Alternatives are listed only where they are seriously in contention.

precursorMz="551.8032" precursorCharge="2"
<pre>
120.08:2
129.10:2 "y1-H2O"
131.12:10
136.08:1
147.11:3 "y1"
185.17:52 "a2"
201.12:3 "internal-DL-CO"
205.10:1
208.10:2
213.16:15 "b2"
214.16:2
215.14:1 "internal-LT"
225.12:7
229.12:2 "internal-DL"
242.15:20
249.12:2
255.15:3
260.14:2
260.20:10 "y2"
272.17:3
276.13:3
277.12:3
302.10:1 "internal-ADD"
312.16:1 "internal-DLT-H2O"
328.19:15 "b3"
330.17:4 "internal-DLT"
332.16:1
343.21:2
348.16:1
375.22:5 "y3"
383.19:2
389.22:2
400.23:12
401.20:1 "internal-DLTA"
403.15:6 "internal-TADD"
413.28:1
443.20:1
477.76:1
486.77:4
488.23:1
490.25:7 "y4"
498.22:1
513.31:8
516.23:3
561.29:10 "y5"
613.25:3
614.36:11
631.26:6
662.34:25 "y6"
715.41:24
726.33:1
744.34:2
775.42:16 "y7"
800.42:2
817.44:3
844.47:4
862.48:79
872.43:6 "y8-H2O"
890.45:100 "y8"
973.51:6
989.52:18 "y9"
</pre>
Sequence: LVDLTADDLK
Reliability: 99%
Modifications: none
Monoisotopic mass: 1101.5918 Da
Matched intensity: 56%
Backbone bonds with an ion: 9 of 9
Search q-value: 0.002
Measured neutral mass: 1101.592 Da
Residues the ladder does not order: none

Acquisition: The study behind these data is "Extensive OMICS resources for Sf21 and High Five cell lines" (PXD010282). The study covers Spodoptera frugiperda and Trichoplusia ni. Conditions of this sample: strain: High Five; material: cells; extract: tryptic peptides, high pH reversed-phase prefractionated; method: MaxQuant Andromeda peak list, HCD FTMS. The digesting enzyme was trypsin. The software merged each recognised isotope cluster into one peak at charge 1.